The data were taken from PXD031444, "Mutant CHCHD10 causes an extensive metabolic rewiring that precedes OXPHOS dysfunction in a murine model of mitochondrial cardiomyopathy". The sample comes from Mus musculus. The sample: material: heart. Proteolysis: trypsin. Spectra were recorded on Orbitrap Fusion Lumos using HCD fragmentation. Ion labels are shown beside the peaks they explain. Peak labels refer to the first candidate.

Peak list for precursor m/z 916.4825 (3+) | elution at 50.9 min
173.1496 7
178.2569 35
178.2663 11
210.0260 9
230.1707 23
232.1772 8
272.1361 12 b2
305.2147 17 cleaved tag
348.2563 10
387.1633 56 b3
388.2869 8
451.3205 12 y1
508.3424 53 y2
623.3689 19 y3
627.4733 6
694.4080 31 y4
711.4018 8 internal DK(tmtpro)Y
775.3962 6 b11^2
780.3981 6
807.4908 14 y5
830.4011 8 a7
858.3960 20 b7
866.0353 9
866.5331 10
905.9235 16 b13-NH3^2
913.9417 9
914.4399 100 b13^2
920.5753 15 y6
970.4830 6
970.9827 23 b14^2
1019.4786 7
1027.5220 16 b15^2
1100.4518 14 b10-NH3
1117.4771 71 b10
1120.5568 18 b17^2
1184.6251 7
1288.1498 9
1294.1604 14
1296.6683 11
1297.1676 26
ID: RDDQTLESGDK(tmtpro)YDIIADGK(tmtpro) (99%)
Mods: a TMTpro tag on K11 and a TMTpro tag on K19; Formula: C105[13C]14H193N27[15N]4O42; Monoisotopic mass: 2746.4270 Da; Backbone bonds with an ion: 11 of 18; Protein: Titin (Ttn, A2ASS6); Location: 14375-14393; Taxon: Mus musculus